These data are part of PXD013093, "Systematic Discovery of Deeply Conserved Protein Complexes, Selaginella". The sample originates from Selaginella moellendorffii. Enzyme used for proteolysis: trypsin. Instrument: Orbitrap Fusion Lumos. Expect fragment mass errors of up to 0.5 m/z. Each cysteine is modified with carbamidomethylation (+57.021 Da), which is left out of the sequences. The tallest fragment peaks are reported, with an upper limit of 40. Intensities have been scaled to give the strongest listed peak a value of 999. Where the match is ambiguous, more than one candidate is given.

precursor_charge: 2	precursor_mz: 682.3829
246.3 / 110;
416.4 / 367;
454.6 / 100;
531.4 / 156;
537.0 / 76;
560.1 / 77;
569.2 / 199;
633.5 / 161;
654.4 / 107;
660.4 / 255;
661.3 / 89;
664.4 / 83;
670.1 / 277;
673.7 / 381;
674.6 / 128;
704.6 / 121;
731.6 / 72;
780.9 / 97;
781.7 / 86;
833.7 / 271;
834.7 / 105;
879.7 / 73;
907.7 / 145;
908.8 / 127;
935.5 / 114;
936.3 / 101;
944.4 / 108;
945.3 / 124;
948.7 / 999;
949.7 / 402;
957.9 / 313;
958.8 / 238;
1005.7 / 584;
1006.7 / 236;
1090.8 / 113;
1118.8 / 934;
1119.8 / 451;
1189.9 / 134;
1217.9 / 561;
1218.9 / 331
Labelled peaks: 246.3 [y2], 416.4 [y4], 531.4 [y5], 560.1 [b10^2], 633.5 [b5], 660.4 [y6], 661.3 [y6 iso1], 673.7 [precursor-H2O^2], 704.6 [b6], 731.6 [y7], 833.7 [b7], 834.7 [b7 iso1], 948.7 [b8], 949.7 [b8 iso1], 957.9 [y9], 958.8 [y9 iso1], 1005.7 [b9], 1006.7 [b9 iso1], 1090.8 [a10], 1118.8 [b10], 1119.8 [b10 iso1], 1189.9 [y11-H2O or a11], 1217.9 [b11], 1218.9 [b11 iso1]
Putative peptide: RYSLLAEDGIVK [99%]
Error: +0.4 ppm
Measured neutral mass: 1362.751 Da
Residues whose order the peaks leave open: R1-S3